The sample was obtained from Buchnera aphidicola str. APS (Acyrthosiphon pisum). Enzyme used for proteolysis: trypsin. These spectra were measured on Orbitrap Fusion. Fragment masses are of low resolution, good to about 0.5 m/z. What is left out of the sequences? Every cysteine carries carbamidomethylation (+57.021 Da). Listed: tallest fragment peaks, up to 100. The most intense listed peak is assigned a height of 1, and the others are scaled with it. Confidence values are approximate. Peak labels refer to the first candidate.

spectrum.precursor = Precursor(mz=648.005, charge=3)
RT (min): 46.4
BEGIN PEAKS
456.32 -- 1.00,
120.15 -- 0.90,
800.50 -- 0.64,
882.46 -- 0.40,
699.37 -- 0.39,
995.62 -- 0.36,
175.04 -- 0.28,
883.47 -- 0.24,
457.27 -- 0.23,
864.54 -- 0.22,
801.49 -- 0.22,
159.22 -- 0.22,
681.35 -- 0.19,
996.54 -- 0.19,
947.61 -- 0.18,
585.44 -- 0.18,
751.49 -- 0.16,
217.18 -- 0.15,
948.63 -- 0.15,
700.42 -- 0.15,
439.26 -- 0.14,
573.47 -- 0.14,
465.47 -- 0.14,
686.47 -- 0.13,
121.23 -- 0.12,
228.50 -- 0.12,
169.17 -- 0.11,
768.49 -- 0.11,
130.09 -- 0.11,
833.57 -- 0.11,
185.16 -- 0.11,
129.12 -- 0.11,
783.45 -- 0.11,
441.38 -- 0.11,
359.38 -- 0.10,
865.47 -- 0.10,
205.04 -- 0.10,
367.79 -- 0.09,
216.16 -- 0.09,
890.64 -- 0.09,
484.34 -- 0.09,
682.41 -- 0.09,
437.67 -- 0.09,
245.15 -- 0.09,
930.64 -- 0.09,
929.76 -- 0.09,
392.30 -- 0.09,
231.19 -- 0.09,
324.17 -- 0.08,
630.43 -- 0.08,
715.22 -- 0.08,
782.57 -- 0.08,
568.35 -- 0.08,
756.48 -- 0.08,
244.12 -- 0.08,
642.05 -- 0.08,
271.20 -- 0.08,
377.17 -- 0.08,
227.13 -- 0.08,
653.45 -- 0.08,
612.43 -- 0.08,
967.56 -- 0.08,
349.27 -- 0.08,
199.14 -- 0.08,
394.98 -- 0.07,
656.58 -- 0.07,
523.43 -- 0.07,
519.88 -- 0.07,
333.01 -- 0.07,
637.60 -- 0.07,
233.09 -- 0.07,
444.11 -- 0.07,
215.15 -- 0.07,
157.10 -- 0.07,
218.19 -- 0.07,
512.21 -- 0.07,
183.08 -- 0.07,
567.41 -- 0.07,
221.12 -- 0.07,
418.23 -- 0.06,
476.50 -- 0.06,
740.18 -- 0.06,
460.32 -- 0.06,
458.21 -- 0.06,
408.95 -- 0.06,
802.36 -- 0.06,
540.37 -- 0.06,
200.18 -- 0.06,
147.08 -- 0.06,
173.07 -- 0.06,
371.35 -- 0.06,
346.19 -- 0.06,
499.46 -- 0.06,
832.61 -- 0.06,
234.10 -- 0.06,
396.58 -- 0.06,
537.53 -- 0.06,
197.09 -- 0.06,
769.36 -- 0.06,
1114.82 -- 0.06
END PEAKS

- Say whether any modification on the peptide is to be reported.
  No, there is none to report.

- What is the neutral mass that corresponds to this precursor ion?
  Multiplying (m/z − 1.00728) by 3 gives a neutral mass of 1940.993 Da.

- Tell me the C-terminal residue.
  Arginine (R).

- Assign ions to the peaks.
  175.04 is y1+ +R; 359.38 is y3+ +AL; 456.32 is y4+ +P; 585.44 is y5+ +E; 699.37 is y6+ +N; 800.50 is y7+ +T; 947.61 is y8+ +F; 756.48 is y13++; 245.15 is b2+ +ML; 681.35 is b5+ +WHL; 768.49 is b6+ +S; 882.46 is b7+ +N; 995.62 is b8+ +I; 157.10 is y1-H2O+; 271.20 is y2-NH3+; 439.26 is y4-NH3+; 227.13 is b2-H2O+; 864.54 is b7-H2O+; 217.18 is a2+; 568.35 is b4+ or y5-NH3+; 783.45 is y7-NH3+ or b13-H2O++; 120.15 is Imm-F; 159.22 is Imm-W; 457.27 is y4+ 13C; 700.42 is y6+ 13C; 769.36 is b6+ 13C; 801.49 is y7+ 13C; 883.47 is b7+ 13C; 996.54 is b8+ 13C

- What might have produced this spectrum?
  MLWHLSNIFTNEPALR - confident, 99%